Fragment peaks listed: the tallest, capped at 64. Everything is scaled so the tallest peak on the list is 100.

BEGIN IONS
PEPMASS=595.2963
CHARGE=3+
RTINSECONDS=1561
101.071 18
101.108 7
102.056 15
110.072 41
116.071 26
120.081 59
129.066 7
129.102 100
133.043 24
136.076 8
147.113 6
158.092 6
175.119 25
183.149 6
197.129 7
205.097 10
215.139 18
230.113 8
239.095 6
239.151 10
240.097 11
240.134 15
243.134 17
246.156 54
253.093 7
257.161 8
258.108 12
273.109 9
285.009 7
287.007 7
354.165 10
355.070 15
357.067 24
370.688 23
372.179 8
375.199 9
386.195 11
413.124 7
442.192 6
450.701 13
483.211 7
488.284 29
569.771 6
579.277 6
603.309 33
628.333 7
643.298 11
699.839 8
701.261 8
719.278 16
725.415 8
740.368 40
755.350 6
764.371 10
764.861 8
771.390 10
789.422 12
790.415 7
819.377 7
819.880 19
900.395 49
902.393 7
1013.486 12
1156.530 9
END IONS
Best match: KQELEE[Methyl]IC[Carbamidomethyl]HDLEAR
Confidence: 0.85
Lower-ranked matches: other [0.15]
Modifications: methylation on E6 and carbamidomethylation on C8; Calculated monoisotopic mass: 1782.8570 Da; Mass error: +5.6 ppm; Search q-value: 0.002; Species: Homo sapiens; Order not fixed by the main ion series: K1-Q2
Fragment matches: y1 +R (175.119) | y2 +A (246.156) | y3 +E (375.199) | y4 +L (488.284) | y5 +D (603.309) | y6 +H (740.368) | y6²⁺ (370.688) | y7 +C[Carbamidomethyl] (900.395) | y7²⁺ (450.701) | y8 +I (1013.486) | y9 +E[Methyl] (1156.530) | y10²⁺ +E (643.298) | y11²⁺ +L (699.839) | b2 +KQ (257.161) | b5 +ELE (628.333) | b6 +E[Methyl] (771.390) | b6²⁺ (386.195) | y1-NH3 (158.092) | y7-NH3²⁺ (442.192) | y9-H2O²⁺ (569.771) | y12-H2O²⁺ (755.350) | y13-H2O²⁺ (819.377) | y13-NH3²⁺ (819.880) | b2-H2O (239.151) | b2-NH3 (240.134) | b2-H2O²⁺ (120.081) | a1 (101.108) | internal EL-CO (215.139) | internal QE-CO (230.113) | internal QE-H2O (240.097) | internal EL (243.134) | internal HD (253.093) | internal QE (258.108) | internal EE[Methyl] (273.109) | internal ELE-H2O (354.165) | internal ELE (372.179) | internal C[Carbamidomethyl]HD (413.124) | imm Q (101.071) | imm E (102.056) | imm H (110.072) | imm C(cam) (133.043)

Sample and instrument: The sample analysed here came from Homo sapiens. Recorded for this sample: strain: 5-8F nasopharyngeal carcinoma cell line; material: cell lysate; health: nasopharyngeal carcinoma; extract: anti-EphA2 co-immunoprecipitate, SDS-PAGE in-gel tryptic digest. Protease: trypsin. Measured on Q Exactive (HCD).